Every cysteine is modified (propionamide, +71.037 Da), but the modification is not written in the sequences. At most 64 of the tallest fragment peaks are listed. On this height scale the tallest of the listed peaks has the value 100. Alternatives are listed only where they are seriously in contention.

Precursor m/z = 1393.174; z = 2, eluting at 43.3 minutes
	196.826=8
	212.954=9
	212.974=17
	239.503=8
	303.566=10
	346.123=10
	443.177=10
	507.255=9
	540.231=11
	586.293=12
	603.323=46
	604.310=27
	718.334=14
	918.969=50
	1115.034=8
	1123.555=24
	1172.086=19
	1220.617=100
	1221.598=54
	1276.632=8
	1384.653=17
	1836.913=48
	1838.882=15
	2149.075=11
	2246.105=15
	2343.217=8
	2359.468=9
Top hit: [Acetyl]-SSEPPPPSQPPTHQSSTGLLDTQQAR (confidence 0.90)
Matched intensity: 76%; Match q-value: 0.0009; Protein match: Calcium regulated heat stable protein 1 (CARHSP1, A0AAA9TBX6); Position in protein: 19-44; Species: Bos taurus; Precursor neutral mass: 2784.333 Da; Stretches of unproven order: S1-E3, P7-Q9, P10-Q14, S15-L20, T22-R26
Ions assigned: 1220.62 y23^2, 918.97 y17^2, 1836.91 y17, 603.32 y5, 604.31 int(PPPPSQ), 1123.56 y21^2, 1172.09 y22^2, 1384.65 prec-17^2, 2246.11 y21, 718.33 y6, 586.29 y5-17, 540.23 b5, 2149.08 y20, 346.12 b3, 443.18 b4, 507.26 int(PPPSQ), 1115.03 y21-17^2, 1276.63 y12

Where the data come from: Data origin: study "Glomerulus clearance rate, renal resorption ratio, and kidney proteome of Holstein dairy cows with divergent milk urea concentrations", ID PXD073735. Taxonomy: Bos taurus. The sample: strain: German Holstein; material: kidney cortex and medulla; medium: total mixed ration, 15% crude protein. Digestion protease: trypsin. Spectra were acquired on Q Exactive HF.